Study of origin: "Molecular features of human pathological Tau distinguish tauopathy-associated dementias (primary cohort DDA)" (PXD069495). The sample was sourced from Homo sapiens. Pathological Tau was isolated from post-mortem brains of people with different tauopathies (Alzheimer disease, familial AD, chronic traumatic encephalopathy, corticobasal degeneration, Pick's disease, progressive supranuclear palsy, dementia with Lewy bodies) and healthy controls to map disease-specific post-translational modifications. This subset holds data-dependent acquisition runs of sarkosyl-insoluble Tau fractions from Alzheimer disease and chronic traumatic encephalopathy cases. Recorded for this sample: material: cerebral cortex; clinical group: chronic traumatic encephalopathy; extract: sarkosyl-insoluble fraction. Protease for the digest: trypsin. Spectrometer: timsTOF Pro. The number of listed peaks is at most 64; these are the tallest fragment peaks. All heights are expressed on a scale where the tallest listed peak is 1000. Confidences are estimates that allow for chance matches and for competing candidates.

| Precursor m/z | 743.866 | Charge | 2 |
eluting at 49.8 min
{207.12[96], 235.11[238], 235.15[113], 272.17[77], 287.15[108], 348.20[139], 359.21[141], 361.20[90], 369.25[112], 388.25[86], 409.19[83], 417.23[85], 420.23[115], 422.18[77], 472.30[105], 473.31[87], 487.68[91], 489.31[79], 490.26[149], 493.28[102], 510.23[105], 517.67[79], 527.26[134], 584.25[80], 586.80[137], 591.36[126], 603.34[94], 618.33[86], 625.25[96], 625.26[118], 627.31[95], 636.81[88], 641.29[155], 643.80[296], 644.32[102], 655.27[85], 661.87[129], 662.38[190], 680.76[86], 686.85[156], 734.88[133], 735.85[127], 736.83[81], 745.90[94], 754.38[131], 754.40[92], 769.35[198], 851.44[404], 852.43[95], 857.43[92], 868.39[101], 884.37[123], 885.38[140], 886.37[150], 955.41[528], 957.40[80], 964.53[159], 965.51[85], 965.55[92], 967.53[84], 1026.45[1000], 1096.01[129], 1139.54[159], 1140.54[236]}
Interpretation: YALLAADQDTSYR
Confidence: 99%
Calculated mass: 1485.7100 Da | Intensity explained: 29% | Cleavages seen: 7 of 12 | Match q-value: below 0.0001 | Protein: DmX-like protein 2 (DMXL2, Q8TDJ6) | Measured neutral mass: 1485.717 Da | Residues whose order the peaks leave open: Y1-A2, D9-R13
Annotation: 235.11 b2; 369.25 int. ALLA; 603.34 b6; 641.29 y5; 769.35 y6; 884.37 y7; 955.41 y8; 1026.45 y9; 1139.54 y10